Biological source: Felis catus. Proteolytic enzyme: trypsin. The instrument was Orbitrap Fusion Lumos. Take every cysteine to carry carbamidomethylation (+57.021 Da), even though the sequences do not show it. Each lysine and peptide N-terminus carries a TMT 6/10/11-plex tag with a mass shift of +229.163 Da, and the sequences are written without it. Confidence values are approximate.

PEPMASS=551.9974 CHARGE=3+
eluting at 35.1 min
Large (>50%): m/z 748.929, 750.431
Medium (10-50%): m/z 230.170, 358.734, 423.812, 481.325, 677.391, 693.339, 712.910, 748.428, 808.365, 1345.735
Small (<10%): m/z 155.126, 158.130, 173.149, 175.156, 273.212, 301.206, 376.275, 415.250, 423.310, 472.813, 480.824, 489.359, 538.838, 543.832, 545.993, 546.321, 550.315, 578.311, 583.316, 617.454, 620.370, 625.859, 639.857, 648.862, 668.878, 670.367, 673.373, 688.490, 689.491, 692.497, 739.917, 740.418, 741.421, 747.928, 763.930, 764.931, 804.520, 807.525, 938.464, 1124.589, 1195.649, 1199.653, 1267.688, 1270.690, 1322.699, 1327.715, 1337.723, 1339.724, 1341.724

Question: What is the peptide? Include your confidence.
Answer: {"ANYDDKLK": "almost certain, 99%"}

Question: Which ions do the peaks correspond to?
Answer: {"y_3^2+": 423.81, "y_4^2+": 481.33, "intact tag": 230.17, "b_5": 808.37, "b_4": 693.34, "y_7^2+": 677.39, "y_1": 376.28, "p-NH3^3+": 546.32, "b_1": 301.21, "b_7^2+": 639.86, "b_6^2+": 583.32, "p-H2O^3+": 545.99, "y_6^2+": 620.37, "b_2": 415.25, "y_2": 489.36, "y_5^2+": 538.84, "b_3": 578.31, "a_1": 273.21, "y_7-NH3^2+": 668.88, "y_4-NH3^2+": 472.81, "a_3": 550.32}

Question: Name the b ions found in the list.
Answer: b1, b2, b3, b4, b5, b6 and b7.